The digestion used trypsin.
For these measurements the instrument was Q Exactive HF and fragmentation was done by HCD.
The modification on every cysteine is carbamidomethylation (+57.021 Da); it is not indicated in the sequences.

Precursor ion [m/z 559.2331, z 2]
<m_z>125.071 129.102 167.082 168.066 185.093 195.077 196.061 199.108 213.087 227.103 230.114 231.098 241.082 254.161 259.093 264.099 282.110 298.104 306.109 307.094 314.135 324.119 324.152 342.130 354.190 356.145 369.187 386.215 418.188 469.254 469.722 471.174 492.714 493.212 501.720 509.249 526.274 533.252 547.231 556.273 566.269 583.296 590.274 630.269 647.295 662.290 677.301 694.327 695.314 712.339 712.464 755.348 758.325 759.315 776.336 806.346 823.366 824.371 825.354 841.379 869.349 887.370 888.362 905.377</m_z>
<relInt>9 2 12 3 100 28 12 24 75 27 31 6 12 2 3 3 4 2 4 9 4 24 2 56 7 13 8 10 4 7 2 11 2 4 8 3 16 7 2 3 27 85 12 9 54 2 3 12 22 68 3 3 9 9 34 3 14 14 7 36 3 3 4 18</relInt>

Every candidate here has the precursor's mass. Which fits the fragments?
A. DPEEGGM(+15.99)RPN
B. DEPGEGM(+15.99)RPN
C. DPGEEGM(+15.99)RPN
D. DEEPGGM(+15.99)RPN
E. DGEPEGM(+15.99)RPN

A: DPEEGGM(+15.99)RPN.

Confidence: confident, 99%
Labelled peaks: a2 (185.09) | b2-H2O (195.08) | internal-PE-CO (199.11) | b2 (213.09) | internal-PE (227.10) | y2 (230.11) | internal-EE-CO (231.10) | internal-EE-H2O (241.08) | internal-RP (254.16) | internal-EE (259.09) | a3 (314.14) | b3-H2O (324.12) | y6^2 (324.15) | b3 (342.13) | internal-PEE (356.15) | y3-NH3 (369.19) | y3 (386.22) | internal-GGM(+15.99)R (418.19) | y4-CH4SO (469.25) | y9-CH4SO^2 (469.72) | b4 (471.17) | y9-H2O^2 (492.71) | b9^2 (493.21) | y9^2 (501.72) | y5-CH4SO (526.27) | y4 (533.25) | y6-CH4SO (583.30) | y5 (590.27) | y6-NH3 (630.27) | y6 (647.30) | y7-CH4SO (712.34) | y7-H2O (758.33) | y7-NH3 (759.32) | y7 (776.34) | y8-CH4SO (841.38) | y8-H2O (887.37) | b8 (888.36) | y8 (905.38)